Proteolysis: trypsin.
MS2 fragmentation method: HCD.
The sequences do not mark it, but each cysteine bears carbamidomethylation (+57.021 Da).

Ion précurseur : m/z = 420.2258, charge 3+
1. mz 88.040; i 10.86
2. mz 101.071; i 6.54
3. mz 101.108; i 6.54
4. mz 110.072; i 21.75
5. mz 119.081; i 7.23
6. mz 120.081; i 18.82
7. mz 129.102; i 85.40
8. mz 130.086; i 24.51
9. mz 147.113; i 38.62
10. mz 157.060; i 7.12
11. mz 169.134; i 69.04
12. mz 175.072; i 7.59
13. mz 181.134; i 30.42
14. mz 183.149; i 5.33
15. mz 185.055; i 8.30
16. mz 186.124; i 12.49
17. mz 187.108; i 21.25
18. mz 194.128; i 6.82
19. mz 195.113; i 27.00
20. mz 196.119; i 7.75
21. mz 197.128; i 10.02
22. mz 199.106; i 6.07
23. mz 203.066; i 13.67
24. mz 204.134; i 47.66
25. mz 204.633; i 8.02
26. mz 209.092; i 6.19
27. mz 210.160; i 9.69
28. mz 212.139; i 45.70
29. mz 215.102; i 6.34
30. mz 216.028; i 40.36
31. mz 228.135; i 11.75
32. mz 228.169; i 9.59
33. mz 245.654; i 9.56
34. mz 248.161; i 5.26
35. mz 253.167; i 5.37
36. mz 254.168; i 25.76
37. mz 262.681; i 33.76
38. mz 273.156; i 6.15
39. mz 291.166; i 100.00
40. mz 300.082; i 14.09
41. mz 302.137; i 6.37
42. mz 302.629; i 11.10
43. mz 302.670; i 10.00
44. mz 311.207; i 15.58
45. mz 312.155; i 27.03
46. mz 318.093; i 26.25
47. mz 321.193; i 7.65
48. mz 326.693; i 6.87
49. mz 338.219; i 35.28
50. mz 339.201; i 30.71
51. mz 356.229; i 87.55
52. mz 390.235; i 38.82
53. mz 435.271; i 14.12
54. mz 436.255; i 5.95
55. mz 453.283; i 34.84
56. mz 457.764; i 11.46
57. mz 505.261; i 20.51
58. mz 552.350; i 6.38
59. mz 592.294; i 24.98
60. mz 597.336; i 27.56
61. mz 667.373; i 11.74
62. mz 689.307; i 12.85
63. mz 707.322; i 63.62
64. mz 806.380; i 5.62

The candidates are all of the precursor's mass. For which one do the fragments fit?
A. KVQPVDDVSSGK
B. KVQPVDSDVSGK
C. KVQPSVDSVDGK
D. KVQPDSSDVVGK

B
Matching b and y ions: 11 for A, 13 for B, 7 for C and 7 for D.

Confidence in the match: almost certain, 99%
Peak identities:
m/z 147.113: y1 +K
m/z 204.134: y2 +G
m/z 291.166: y3 +S
m/z 390.235: y4 +V
m/z 505.261: y5 +D
m/z 592.294: y6 +S
m/z 707.322: y7 +D
m/z 806.380: y8 +V
m/z 228.169: b2 +KV
m/z 356.229: b3 +Q
m/z 453.283: b4 +P
m/z 552.350: b5 +V
m/z 667.373: b6 +D
m/z 129.102: y1-H2O
m/z 130.086: y1-NH3
m/z 186.124: y2-H2O
m/z 187.108: y2-NH3
m/z 273.156: y3-H2O
m/z 689.307: y7-H2O
m/z 210.160: b2-H2O
m/z 338.219: b3-H2O
m/z 339.201: b3-NH3
m/z 435.271: b4-H2O
m/z 436.255: b4-NH3
m/z 101.108: a1
m/z 169.134: internal PV-CO
m/z 175.072: internal DS-CO
m/z 185.055: internal DS-H2O
m/z 197.128: internal PV
m/z 203.066: internal DS
m/z 215.102: internal VD
m/z 228.135: internal VQ
m/z 300.082: internal DSD-H2O
m/z 302.137: internal VDS
m/z 312.155: internal PVD
m/z 318.093: internal DSD
m/z 88.040: Imm-D
m/z 101.071: Imm-Q